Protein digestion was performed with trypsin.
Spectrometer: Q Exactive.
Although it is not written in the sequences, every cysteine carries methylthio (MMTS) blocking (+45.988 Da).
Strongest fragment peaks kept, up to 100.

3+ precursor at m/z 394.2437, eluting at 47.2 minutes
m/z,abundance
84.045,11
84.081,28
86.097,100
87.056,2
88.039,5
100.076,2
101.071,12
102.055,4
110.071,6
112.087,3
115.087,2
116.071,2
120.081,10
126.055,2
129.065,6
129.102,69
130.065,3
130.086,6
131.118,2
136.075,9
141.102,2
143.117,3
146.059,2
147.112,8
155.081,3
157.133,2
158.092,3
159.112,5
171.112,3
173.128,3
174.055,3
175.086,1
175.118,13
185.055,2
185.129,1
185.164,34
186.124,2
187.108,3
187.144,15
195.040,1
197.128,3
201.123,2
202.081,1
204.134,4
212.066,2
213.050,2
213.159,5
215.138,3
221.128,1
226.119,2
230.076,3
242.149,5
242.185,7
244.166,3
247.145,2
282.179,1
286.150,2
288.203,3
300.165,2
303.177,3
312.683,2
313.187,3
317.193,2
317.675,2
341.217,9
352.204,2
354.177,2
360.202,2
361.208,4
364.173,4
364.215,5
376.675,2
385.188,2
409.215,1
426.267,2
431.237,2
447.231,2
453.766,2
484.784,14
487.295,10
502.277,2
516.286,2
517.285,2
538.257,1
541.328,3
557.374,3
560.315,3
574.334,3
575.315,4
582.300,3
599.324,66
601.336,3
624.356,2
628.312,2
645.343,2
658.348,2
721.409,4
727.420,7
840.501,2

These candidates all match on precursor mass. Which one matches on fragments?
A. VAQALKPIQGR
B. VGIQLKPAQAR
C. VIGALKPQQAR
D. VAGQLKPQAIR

Best fit: C
Matched b and y ions per candidate: 4 for A, 2 for B, 11 for C and 5 for D.

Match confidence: strong
Explained peaks: 86.097 Imm-L/I, 599.324 y5, 185.164 a2, 84.081 Imm-K-NH3, 484.784 y9²⁺, 175.118 y1, 101.071 Imm-Q, 84.045 Imm-Q-NH3, 341.217 b4, 727.420 y6, 242.185 a3, 129.065 internal-GA, 364.215 y6²⁺, 242.149 internal-IGA, 213.159 b2, 143.117 internal-IG-CO, 541.328 y10²⁺, 171.112 internal-IG, 158.092 y1-NH3, 112.087 Imm-R-NH3, 582.300 y5-NH3, 157.133 internal-AL-CO, 300.165 y5²⁺, 226.119 internal-PQ, 502.277 y4, 840.501 y7, 354.177 internal-PQQ, 185.129 internal-AL